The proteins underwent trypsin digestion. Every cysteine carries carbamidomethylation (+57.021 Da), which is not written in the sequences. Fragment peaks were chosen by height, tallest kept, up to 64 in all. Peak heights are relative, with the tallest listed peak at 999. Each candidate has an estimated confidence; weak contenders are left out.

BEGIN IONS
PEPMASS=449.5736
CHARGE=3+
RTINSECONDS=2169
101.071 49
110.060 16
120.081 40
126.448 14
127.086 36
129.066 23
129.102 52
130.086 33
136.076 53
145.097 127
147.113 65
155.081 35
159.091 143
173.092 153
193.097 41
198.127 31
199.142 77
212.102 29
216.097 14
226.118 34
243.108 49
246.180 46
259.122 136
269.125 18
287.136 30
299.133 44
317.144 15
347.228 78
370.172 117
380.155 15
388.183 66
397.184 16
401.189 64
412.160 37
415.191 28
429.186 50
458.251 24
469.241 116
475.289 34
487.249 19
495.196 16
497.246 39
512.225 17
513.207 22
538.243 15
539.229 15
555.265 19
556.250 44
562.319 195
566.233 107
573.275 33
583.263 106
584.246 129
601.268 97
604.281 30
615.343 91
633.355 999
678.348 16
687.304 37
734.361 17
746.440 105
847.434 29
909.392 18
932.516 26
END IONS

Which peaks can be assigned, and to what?
101.071 imm Q, 129.066 int AG, 129.102 y1-H2O+, 130.086 y1-NH3+, 145.097 a2+, 147.113 y1+, 155.081 b2-H2O+, 159.091 imm W, 173.092 b2+, 216.097 int SQ, 226.118 b3-H2O+, 243.108 int AGN, 246.180 y2+, 269.125 int ASQ-H2O, 287.136 int ASQ, 299.133 int SQT-H2O, 317.144 int SQT, 347.228 y3+, 388.183 int ASQT, 397.184 b5-H2O+, 415.191 b5+, 429.186 int AGNW, 458.251 y8-NH3++, 475.289 y4+, 562.319 y5+, 573.275 a6+, 583.263 b6-H2O+, 584.246 b6-NH3+, 601.268 b6+, 615.343 y6-H2O+, 633.355 y6+, 746.440 y7+, 932.516 y8+

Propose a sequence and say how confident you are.
ATAGNWIASQTVK
Estimated probability: 0.99

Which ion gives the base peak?
The ion observed at m/z 633.355 is y6+. It represents the last 6 residues (ASQTVK), charge 1+.

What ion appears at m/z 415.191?
m/z: 415.191 | Ion: b5+ | Description: the first 5 residues (ATAGN), charge 1+